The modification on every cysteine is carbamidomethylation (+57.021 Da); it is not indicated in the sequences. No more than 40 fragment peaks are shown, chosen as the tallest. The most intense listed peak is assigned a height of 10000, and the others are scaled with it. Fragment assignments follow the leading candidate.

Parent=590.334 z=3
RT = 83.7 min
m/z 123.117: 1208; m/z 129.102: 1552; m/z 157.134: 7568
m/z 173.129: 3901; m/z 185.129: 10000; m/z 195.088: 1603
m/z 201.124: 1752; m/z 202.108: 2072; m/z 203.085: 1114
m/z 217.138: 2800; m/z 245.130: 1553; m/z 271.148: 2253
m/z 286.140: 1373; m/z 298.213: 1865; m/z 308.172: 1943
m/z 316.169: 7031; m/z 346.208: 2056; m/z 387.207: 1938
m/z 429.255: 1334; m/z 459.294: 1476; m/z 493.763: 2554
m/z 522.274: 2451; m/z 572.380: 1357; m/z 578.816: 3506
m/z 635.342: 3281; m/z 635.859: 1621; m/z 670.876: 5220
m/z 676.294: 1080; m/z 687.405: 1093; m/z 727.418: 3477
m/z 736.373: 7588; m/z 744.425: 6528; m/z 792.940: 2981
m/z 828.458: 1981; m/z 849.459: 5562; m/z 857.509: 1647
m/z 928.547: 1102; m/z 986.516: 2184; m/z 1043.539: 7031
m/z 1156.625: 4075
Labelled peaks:
a2: 157.134
b2: 185.129
int(GH): 195.088
int(AM): 203.085
int(ML-CO): 217.138
int(ML): 245.130
int(LAI): 298.213
int(LGH): 308.172
b3: 316.169
int(AMLA): 387.207
b4: 429.255
y8++: 493.763
y9++: 522.274
y10++: 578.816
y12++: 670.876
y13++: 727.418
y6: 736.373
y14++: 792.940
y15++: 828.458
y7: 849.459
y8: 986.516
y9: 1043.539
y10: 1156.625
Likeliest peptide: IAMLAILGHITAQNFR
Posterior probability: 99%
Other possibilities: nothing close
Calculated monoisotopic mass: 1767.9818 Da | Cleavages seen: 9 of 15 | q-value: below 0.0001 | From protein: Light harvesting complex protein (LHCP24, D7FIR0) | Position in protein: 87-102 | Organism: Ectocarpus siliculosus | Neutral mass: 1767.980 Da
Another precursor seems to contribute: SLTSM(ox)TGFALGDLLAQK (3+, m/z 590.31): b2 201.124, y3 346.208, y4 459.294, y5 572.380, y6 687.405, y7 744.425, y8 857.509, y9 928.547

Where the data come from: Sample species: Ectocarpus siliculosus. The study surveys histone post-translational modifications in the brown alga Ectocarpus by mass spectrometry of gel-purified histones. It combines this census with ChIP-seq and RNA-seq of sporophyte and gametophyte generations to relate histone marks to generation-biased gene expression. The deposited runs are identification runs. Experimental condition: strain: Ec32; material: histones from isolated nuclei; extract: acid-extracted histones, SDS-PAGE gel band, protease digest. The proteins were cleaved with trypsin. Peptides were fragmented with HCD and the spectra were recorded on Q Exactive HF-X.